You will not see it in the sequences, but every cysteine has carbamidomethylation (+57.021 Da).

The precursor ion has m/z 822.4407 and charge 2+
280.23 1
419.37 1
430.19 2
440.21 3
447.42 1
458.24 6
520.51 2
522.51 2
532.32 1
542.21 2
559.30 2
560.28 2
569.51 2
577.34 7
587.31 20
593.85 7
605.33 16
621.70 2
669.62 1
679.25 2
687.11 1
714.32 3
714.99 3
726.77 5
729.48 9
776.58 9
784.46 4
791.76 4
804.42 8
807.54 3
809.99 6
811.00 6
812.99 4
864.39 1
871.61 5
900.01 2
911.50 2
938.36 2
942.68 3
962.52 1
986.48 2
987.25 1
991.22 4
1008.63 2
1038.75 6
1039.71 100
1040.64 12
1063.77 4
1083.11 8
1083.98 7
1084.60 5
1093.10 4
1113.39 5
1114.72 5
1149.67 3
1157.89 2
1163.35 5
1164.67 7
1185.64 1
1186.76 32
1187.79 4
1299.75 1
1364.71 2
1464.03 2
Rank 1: GETGLFPASYVEIVR[+6.0201]
Posterior probability: 99%
Elemental formula: C69[13C]6H116N18O23
Explained intensity: 59%
Bond coverage: 6 of 14
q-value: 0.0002
Species: Homo sapiens
Precursor neutral mass: 1642.867 Da
Stretches of unproven order: G1-E2, T3-L5, Y10-R15
Fragment matches: b5-H2O (440.21), b5 (458.24), a6 (577.34), b6-H2O (587.31), y10++ (593.85), b6 (605.33), y13++ (729.48), y6 (784.46), y7 (871.61), y8 (942.68), y9 (1039.71), y9 isotope (1040.64), y10 (1186.76), y10 isotope (1187.79)

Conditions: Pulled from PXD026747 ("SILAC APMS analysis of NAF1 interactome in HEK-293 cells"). Origin (species): Homo sapiens. Sample details: strain: Flp-In T-REx 293; material: cells; time: 3 h induction. The peptides come from proteins digested with trypsin. Which instrument? LTQ Orbitrap Elite. Low-resolution MS/MS; allow 0.5 m/z on fragment masses.